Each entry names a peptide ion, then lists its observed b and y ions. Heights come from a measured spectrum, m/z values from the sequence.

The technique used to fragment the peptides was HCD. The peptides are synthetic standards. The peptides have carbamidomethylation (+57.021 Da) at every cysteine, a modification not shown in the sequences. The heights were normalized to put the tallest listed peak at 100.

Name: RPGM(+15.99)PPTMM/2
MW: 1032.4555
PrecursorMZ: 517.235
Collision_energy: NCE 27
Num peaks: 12
150.058 83 y1
254.161 17 b2
281.099 48 y2
311.183 5 b3
326.665 5 b6^2
377.189 38 b7^2
442.710 87 b8^2
458.218 81 b4
555.271 5 b5
576.252 65 y5
753.371 100 b7
884.412 99 b8

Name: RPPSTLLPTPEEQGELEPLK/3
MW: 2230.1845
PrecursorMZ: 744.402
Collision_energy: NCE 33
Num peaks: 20
147.113 25 y1
254.161 13 b2
260.197 9 y2
270.150 3 b5^2
357.250 69 y3
431.761 17 b8^2
486.292 13 y4
599.376 12 y5
652.378 3 b6
685.346 42 y12^2
728.419 6 y6
785.440 32 y7
862.515 100 b8
873.457 3 b16^2
913.499 15 y8
1042.542 16 y9
1060.615 4 b10
1171.584 10 y10
1189.658 4 b11
1369.685 44 y12

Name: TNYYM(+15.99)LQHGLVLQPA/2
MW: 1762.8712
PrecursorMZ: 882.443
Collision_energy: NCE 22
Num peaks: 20
187.108 100 y2
216.098 4 b2
315.166 13 y3
379.161 4 b3
428.250 5 y4
527.319 1 y5
562.745 1 b9^2
619.287 11 b10^2
668.821 35 b11^2
725.363 16 b12^2
789.393 36 b13^2
837.919 3 b14^2
930.403 1 b7
1067.462 2 b8
1222.661 1 y11
1237.567 12 b10
1336.635 19 b11
1385.725 2 y12
1449.719 17 b12
1577.778 38 b13

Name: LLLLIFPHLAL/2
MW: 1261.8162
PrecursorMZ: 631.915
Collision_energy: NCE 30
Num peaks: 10
132.102 12 y1
227.175 100 b2
340.259 50 b3
453.282 12 y4
453.344 22 b4
550.335 41 y5
697.403 31 y6
810.487 24 y7
923.571 19 y8
1036.655 29 y9

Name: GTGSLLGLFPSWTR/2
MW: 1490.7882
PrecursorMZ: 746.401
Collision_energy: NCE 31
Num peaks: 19
159.076 3 b2
175.119 4 y1
216.098 1 b3
276.167 2 y2
303.130 5 b4
416.214 7 b5
462.246 2 y3
529.298 3 b6
549.278 2 y4
586.320 1 b7
646.331 47 y5
699.404 2 b8
793.399 45 y6
846.472 2 b9
906.483 17 y7
963.505 100 y8
1076.589 46 y9
1189.673 6 y10
1333.726 2 y12

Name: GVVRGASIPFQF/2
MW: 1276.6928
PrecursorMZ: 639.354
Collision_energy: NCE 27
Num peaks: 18
166.086 3 y1
294.145 14 y2
370.724 1 b8^2
412.267 1 b4
419.251 10 b9^2
441.213 2 y3
492.785 1 b10^2
538.266 30 y4
540.325 2 b6
556.814 2 b11^2
627.357 5 b7
651.350 1 y5
740.441 100 b8
837.494 1 b9
984.562 27 b10
1022.542 1 y9
1112.621 3 b11
1121.610 1 y10

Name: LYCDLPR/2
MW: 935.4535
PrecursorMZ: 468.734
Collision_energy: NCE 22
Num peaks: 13
175.119 1 y1
272.172 8 y2
277.155 25 b2
330.660 15 y5^2
385.256 7 y3
412.192 19 y6^2
437.185 6 b3
500.283 17 y4
552.212 2 b4
660.313 100 y5
665.296 2 b5
762.349 1 b6
823.377 16 y6

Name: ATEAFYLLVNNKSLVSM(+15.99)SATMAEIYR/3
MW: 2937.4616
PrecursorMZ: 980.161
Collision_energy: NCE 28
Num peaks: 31
173.092 22 b2
175.119 42 y1
302.135 34 b3
338.182 40 y2
373.172 59 b4
451.266 34 y3
520.240 32 b5
580.309 27 y4
651.346 42 y5
683.304 32 b6
726.380 14 b13^2
782.387 43 y6
796.388 35 b7
883.434 94 y7
908.950 30 y16^2
909.472 38 b8
954.471 52 y8
965.972 54 y17^2
1008.540 26 b9
1015.506 99 y18^2
1041.503 76 y9
1072.048 65 y19^2
1128.590 51 y20^2
1188.539 28 y10
1210.122 44 y21^2
1275.571 100 y11
1319.174 19 y23^2
1364.721 15 b12
1374.639 27 y12
1564.837 16 b14
1574.755 18 y14

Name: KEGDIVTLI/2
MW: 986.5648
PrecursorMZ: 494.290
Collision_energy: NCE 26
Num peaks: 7
132.102 82 y1
245.186 43 y2
372.200 17 b7^2
543.277 11 b5
642.346 29 b6
743.393 100 b7
856.477 87 b8

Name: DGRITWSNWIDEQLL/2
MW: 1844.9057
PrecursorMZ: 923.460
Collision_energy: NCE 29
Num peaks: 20
132.102 15 y1
245.186 35 y2
329.157 11 b3
373.245 9 y3
442.241 14 b4
543.289 30 b5
558.765 37 b9^2
615.307 13 b10^2
672.820 17 b11^2
729.368 41 b6
737.341 22 b12^2
801.371 14 b13^2
816.400 21 b7
857.913 29 b14^2
930.443 62 b8
1116.522 78 b9
1229.606 100 b10
1344.633 41 b11
1473.676 44 b12
1601.734 39 b13

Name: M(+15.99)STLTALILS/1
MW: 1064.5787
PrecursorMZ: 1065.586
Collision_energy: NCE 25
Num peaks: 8
235.075 5 b2
336.122 3 b3
449.206 7 b4
550.254 14 b5
621.291 29 b6
734.375 79 b7
847.459 100 b8
960.543 46 b9

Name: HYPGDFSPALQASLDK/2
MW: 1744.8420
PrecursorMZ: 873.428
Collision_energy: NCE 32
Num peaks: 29
147.113 3 y1
262.140 5 y2
301.130 100 b2
375.224 2 y3
462.256 5 y4
486.714 1 b9^2
533.293 4 y5
543.256 1 b10^2
570.231 2 b5
646.330 1 y12^2
661.352 5 y6
717.299 1 b6
723.367 5 y14^2
774.436 4 y7
804.331 2 b7
804.899 3 y15^2
845.473 1 y8
942.525 14 y9
972.421 2 b9
1029.557 4 y10
1085.505 1 b10
1176.626 5 y11
1213.564 1 b11
1284.601 1 b12
1291.653 1 y12
1348.674 3 y13
1371.633 1 b13
1445.727 38 y14
1608.790 1 y15

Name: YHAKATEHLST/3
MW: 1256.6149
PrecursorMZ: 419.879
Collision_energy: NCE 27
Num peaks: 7
120.066 71 y1
207.098 45 y2
301.130 89 b2
469.728 100 b8^2
526.270 51 b9^2
547.783 38 y10^2
569.786 32 b10^2

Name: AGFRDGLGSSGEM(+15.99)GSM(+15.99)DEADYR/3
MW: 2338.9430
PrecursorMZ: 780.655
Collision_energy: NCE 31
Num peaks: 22
175.119 23 y1
338.182 100 y2
432.235 8 b4
453.209 20 y3
524.246 24 y4
547.262 10 b5
567.762 7 b12^2
603.724 13 y10^2
604.284 6 b6
653.289 27 y5
717.368 28 b7
768.316 48 y6
774.389 26 b8
861.421 26 b9
915.351 26 y7
948.453 25 b10
1002.383 17 y8
1005.475 21 b11
1059.405 43 y9
1134.517 43 b12
1206.440 7 y10
1281.553 10 b13